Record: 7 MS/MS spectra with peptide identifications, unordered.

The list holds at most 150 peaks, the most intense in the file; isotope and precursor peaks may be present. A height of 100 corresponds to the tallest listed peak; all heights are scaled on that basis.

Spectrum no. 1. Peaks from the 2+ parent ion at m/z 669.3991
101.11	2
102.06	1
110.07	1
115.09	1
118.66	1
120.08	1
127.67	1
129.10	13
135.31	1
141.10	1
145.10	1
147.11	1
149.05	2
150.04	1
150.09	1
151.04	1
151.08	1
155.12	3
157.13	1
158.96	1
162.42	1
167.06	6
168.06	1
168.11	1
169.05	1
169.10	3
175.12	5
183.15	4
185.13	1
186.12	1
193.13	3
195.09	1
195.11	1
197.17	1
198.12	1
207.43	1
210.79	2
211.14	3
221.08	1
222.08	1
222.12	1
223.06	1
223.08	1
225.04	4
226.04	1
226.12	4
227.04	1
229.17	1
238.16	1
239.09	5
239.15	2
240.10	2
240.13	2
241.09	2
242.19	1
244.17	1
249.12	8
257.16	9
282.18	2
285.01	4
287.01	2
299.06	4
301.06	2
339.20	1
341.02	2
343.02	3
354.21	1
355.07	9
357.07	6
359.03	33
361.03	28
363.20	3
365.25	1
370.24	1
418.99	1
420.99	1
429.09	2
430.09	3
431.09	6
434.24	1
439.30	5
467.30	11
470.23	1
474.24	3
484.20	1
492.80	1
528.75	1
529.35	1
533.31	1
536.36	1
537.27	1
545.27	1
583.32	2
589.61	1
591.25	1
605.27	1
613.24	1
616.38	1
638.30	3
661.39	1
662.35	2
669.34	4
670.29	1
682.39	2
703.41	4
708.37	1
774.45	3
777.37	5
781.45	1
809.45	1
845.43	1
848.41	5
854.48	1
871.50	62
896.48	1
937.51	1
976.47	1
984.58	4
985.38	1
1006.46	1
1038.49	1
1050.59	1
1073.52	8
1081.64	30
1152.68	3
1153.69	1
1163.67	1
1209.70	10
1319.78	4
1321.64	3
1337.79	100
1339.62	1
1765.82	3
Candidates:
* KGAPLPASSAGLLR, almost certain
Calculated mass: 1336.7827 Da
Fragment annotation:
101.11,a1+
168.11,b2-H2O+
169.10,b2-NH3+
175.12,y1+
186.12,b2+
226.12,internal-GAP
229.17,a3+
239.15,b3-H2O+
240.13,b3-NH3+
257.16,b3+
282.18,internal-APL
339.20,internal-GAPL
354.21,b4+
439.30,a5+
467.30,b5+
492.80,y10++
529.35,y5+
616.38,y6+
703.41,y7+
774.45,y8+
781.45,a9+
809.45,b9+
854.48,y9-NH3+
871.50,y9+
937.51,b11+
984.58,y10+
1050.59,b12+
1081.64,y11+
1152.68,y12+
1163.67,b13+
1209.70,y13+
1337.79,precursor+

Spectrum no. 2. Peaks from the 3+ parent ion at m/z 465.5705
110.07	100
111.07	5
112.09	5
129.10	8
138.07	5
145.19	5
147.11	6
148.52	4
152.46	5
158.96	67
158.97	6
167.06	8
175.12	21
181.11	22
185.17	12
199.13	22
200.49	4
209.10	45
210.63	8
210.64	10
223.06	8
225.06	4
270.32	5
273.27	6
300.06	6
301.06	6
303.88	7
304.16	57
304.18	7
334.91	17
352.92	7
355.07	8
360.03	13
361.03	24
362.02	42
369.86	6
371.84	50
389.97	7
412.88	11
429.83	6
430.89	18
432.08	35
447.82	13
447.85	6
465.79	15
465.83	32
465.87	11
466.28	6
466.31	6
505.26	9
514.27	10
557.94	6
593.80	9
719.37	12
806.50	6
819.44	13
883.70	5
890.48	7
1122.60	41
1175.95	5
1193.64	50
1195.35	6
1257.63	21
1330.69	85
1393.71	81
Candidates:
* HALTIHM[+15.9949]RDER, highly likely
Calculated mass: 1393.6885 Da
Fragment annotation:
110.07,imm. H
111.07,imm. H 13C
112.09,imm. R-NH3
175.12,y1+
181.11,a2+
209.10,b2+
304.16,y2+
304.18,b3-H2O+
593.80,y9++
1122.60,y9-CH4SO+
1193.64,y10-CH4SO+
1257.63,y10+

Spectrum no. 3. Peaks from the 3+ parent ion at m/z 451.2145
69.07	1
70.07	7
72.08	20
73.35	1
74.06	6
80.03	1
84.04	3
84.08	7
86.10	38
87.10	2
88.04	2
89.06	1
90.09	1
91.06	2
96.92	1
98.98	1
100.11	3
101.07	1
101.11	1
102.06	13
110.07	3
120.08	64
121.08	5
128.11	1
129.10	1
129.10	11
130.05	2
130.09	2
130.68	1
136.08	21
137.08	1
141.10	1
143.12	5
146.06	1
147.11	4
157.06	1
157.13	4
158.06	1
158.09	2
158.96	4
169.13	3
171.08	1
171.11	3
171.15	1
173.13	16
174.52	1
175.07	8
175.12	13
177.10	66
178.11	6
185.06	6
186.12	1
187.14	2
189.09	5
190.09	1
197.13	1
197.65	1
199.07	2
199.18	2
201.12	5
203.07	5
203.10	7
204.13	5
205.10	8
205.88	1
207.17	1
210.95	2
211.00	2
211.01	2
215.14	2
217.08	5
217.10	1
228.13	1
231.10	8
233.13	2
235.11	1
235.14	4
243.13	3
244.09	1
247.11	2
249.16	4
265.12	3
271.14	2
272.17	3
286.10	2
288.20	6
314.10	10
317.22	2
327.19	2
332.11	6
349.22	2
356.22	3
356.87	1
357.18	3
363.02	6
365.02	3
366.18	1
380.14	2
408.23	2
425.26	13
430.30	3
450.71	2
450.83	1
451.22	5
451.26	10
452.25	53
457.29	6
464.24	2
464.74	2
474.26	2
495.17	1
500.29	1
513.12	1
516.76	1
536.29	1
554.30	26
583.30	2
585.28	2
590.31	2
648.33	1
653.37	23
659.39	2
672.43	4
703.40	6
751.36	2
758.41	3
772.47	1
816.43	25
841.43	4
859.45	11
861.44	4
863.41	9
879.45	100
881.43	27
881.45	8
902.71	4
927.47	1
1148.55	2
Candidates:
* GFDSEYVEHLR, almost certain
Calculated mass: 1350.6204 Da
Fragment annotation:
72.08,imm. V
84.04,imm. E-H2O
86.10,imm. L/I
87.10,imm. L/I 13C
88.04,imm. D
102.06,imm. E
110.07,imm. H
120.08,imm. F
121.08,imm. F 13C
136.08,imm. Y
137.08,imm. Y 13C
158.09,y1-NH3+
175.07,internal-DS-CO
175.12,y1+
177.10,a2+
178.11,a2+ 13C
185.06,internal-DS-H2O
189.09,internal-SE-CO
190.09,internal-SE-CO 13C
199.07,internal-SE-H2O
203.07,internal-DS
205.10,b2+
217.08,internal-SE
288.20,y2+
314.10,internal-DSE-H2O
327.19,y5++
332.11,internal-DSE
366.18,internal-VEH
380.14,internal-SEY
408.23,y3-NH3+
425.26,y3+
464.24,y7-H2O++
464.74,y7-H2O++ 13C
495.17,internal-DSEY
516.76,y8++
536.29,y4-H2O+
554.30,y4+
653.37,y5+
816.43,y6+
927.47,y7-H2O+

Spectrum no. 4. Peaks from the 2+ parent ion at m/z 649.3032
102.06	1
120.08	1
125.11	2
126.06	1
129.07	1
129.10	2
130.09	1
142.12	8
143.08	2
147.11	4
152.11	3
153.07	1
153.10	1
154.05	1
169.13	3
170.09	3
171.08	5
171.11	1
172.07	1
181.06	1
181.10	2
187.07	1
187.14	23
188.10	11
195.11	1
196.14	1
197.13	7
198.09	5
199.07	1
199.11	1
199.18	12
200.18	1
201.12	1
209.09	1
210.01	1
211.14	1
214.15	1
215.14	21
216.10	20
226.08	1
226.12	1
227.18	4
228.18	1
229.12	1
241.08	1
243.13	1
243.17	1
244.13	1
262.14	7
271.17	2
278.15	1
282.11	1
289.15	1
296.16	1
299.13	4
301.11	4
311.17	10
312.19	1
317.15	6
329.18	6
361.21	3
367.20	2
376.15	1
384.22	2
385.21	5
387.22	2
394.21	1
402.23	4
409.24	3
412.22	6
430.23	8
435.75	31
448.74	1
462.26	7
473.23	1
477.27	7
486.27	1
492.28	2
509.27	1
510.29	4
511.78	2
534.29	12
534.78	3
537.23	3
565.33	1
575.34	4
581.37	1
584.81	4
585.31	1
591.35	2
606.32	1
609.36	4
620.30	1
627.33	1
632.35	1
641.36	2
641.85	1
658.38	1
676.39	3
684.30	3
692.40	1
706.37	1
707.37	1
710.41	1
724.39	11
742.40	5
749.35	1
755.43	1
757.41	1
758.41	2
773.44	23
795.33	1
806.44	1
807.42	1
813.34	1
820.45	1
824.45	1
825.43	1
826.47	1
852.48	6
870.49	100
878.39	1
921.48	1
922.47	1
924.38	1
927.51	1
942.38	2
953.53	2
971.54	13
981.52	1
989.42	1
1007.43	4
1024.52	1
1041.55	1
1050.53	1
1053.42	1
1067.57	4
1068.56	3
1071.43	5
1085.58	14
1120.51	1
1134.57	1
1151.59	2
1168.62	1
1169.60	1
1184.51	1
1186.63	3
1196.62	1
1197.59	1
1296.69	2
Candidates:
* IIEEEFGAM[+15.9949]DK, highly likely
Calculated mass: 1296.5908 Da
Fragment annotation:
102.06,imm. E
120.08,imm. F
129.10,y1-H2O+
130.09,y1-NH3+
147.11,y1+
199.18,a2+
200.18,a2+ 13C
227.18,b2+
228.18,b2+ 13C
244.13,y2-H2O+
262.14,y2+
473.23,y5-CH4SO+
537.23,y5+
620.30,y6-CH4SO+
684.30,y6+
749.35,y7-CH4SO+
795.33,y7-H2O+
813.34,y7+
878.39,y8-CH4SO+
924.38,y8-H2O+
942.38,y8+
1007.43,y9-CH4SO+
1053.42,y9-H2O+
1071.43,y9+
1120.51,y10-CH4SO+
1184.51,y10+

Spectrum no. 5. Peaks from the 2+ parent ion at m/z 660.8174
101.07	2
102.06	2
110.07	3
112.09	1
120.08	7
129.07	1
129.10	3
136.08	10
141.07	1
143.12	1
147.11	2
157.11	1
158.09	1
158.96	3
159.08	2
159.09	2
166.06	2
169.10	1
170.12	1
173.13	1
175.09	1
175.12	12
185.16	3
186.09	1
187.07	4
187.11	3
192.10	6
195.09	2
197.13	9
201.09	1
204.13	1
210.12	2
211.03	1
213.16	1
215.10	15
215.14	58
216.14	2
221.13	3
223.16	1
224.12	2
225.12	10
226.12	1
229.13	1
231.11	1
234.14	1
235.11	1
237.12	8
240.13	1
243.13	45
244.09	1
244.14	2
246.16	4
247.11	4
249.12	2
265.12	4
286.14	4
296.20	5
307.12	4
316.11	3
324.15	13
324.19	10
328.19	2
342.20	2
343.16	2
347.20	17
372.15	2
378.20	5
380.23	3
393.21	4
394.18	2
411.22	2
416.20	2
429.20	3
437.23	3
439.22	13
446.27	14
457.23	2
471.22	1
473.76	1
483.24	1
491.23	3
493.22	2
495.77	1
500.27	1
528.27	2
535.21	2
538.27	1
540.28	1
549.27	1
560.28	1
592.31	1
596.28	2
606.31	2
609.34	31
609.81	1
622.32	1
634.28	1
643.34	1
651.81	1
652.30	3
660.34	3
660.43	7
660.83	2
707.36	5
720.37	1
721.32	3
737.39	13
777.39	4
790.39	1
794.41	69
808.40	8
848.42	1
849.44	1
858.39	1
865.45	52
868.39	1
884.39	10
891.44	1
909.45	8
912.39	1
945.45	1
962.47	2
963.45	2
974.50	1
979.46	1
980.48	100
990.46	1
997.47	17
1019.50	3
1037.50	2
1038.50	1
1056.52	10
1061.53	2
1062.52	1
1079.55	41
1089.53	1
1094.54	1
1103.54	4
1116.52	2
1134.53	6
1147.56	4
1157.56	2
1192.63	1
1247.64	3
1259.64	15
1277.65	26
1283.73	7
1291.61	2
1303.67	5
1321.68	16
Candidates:
* YTFTTTLDGSSK, highly likely
Calculated mass: 1319.6245 Da
Fragment annotation:
120.08,imm. F
129.10,y1-H2O+
136.08,imm. Y
147.11,y1+
234.14,y2+
237.12,a2+
247.11,b2-H2O+
265.12,b2+
378.20,y4+
394.18,b3-H2O+
493.22,y5+
606.31,y6+
651.81,precursor-H2O++
707.36,y7+
790.39,y8-H2O+
808.40,y8+
891.44,y9-H2O+
909.45,y9+
1056.52,y10+
1157.56,y11+

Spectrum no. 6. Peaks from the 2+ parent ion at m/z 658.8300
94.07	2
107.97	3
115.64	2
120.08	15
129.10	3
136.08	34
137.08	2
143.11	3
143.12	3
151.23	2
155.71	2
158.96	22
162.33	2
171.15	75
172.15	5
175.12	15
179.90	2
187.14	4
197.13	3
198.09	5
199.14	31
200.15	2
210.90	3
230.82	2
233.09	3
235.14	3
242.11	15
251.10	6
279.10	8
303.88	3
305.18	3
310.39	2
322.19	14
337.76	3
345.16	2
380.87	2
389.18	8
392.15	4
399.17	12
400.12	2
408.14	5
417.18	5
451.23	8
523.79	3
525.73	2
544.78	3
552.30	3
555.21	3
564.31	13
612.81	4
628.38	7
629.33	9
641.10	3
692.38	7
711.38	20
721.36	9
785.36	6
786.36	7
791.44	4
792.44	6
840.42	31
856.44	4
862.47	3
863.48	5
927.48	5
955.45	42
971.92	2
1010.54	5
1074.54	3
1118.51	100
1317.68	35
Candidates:
* VVYDEFIEFR, almost certain
Calculated mass: 1315.6449 Da
Fragment annotation:
120.08,imm. F
136.08,imm. Y
137.08,imm. Y 13C
171.15,a2+
172.15,a2+ 13C
175.12,y1+
199.14,b2+
200.15,b2+ 13C
251.10,internal-YD-CO
279.10,internal-YD
322.19,y2+
392.15,internal-DEF
408.14,internal-YDE
451.23,y3+
555.21,internal-YDEF
564.31,y4+
711.38,y5+
840.42,y6+
955.45,y7+
1118.51,y8+

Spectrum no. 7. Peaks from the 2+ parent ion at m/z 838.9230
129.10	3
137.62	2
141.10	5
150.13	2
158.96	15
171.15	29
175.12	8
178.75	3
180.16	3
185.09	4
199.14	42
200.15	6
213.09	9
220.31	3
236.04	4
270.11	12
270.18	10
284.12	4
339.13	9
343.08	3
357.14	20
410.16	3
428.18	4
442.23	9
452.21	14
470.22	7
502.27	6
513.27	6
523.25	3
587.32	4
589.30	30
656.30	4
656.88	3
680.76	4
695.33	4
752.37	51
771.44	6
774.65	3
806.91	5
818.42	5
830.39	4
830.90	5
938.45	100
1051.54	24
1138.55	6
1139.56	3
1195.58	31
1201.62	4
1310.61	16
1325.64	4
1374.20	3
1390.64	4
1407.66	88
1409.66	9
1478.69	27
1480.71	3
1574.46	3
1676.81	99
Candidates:
* VVAPDGSIWYSNNVR, almost certain
Calculated mass: 1675.8318 Da
Fragment annotation:
171.15,a2+
175.12,y1+
185.09,internal-PD-CO
199.14,b2+
200.15,b2+ 13C
213.09,internal-PD
270.11,internal-PDG
270.18,b3+
284.12,internal-APD
357.14,internal-PDGS
470.22,internal-PDGSI
502.27,y4+
589.30,y5+
656.30,internal-PDGSIW
695.33,y12-H2O++
752.37,y6+
938.45,y7+
1051.54,y8+
1195.58,y10+
1310.61,y11+
1390.64,y12-NH3+
1407.66,y12+
1478.69,y13+

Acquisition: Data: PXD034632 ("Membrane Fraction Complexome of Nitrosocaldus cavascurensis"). The analysed material came from Candidatus Nitrosocaldus cavascurensis. Digestion protease: trypsin. Instrument used: Q Exactive HF. Processing: isotope clusters collapsed and converted to charge 1; other peaks left as measured.